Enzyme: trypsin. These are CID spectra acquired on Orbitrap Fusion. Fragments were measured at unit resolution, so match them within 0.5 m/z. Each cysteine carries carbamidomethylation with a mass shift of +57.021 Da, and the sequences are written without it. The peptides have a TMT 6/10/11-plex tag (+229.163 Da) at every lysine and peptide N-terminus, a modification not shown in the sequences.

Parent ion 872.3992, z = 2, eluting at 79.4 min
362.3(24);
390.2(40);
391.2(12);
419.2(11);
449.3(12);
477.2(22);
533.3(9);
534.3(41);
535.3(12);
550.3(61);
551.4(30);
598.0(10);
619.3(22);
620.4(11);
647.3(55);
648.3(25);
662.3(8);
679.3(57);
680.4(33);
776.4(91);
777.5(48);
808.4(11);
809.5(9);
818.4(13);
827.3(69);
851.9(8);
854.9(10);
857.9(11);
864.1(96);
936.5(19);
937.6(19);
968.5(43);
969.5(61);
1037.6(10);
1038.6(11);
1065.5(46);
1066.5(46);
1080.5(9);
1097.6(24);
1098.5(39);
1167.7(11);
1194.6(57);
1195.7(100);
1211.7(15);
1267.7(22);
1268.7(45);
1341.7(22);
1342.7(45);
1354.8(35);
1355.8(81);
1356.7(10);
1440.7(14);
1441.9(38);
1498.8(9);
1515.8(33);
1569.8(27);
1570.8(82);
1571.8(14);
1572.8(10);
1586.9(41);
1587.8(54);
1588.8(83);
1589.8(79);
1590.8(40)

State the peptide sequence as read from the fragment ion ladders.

With a charge of 2+, the precursor at m/z 872.3992 amounts to 1742.784 Da as a neutral molecule.

Reading the y ions from the C-terminus, with water plus a proton (19.018) as the start:
y(n) 550.3: +531.3 = a gap (residues unknown)
y(n) 679.3: +129.0 = E
y(n) 808.4: +129.1 = E
y(n) 968.5: +160.1 = C(+57.02)
y(n) 1097.6: +129.1 = E
y(n) 1267.7: +170.1 = a gap that could be A + V, or G + L/I
y(n) 1354.8: +87.1 = S
Going from the last y ion to the whole peptide (MH+): 389.0 = C(+57.02) with the terminal +229.16

The b ions, taken from the N-terminus, build up from a proton (1.007):
b1 390.2: +389.2 = C(+57.02) with the terminal +229.16
b2 477.2: +87.0 = S
b3 534.3: +57.1 = G
b4 647.3: +113.0 = L/I
b5 776.4: +129.1 = E
b6 936.5: +160.1 = C(+57.02)
b7 1065.5: +129.0 = E
b8 1194.6: +129.1 = E
b9 1341.7: +147.1 = F
b10 1440.7: +99.0 = V
b11 1569.8: +129.1 = E
Delta mass, final b ion to full peptide (MH+ minus water): 156.0 = R

Matched to CSGIECEEFVER, 1742.781 Da calc. The ladders do not distinguish L from I.

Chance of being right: 99%
Peak identities:
362.3	a1
390.2	b1
391.2	b1 isotope
449.3	a2
477.2	b2
533.3	y4-NH3
534.3	b3
535.3	b3 isotope
550.3	y4
551.4	y4 isotope
619.3	a4
647.3	b4
648.3	b4 isotope
662.3	y5-NH3
679.3	y5
680.4	y5 isotope
776.4	b5
777.5	b5 isotope
808.4	y6
936.5	b6
968.5	y7
1065.5	b7
1080.5	y8-NH3
1097.6	y8
1194.6	b8
1267.7	y10
1341.7	b9
1354.8	y11
1440.7	b10
1569.8	b11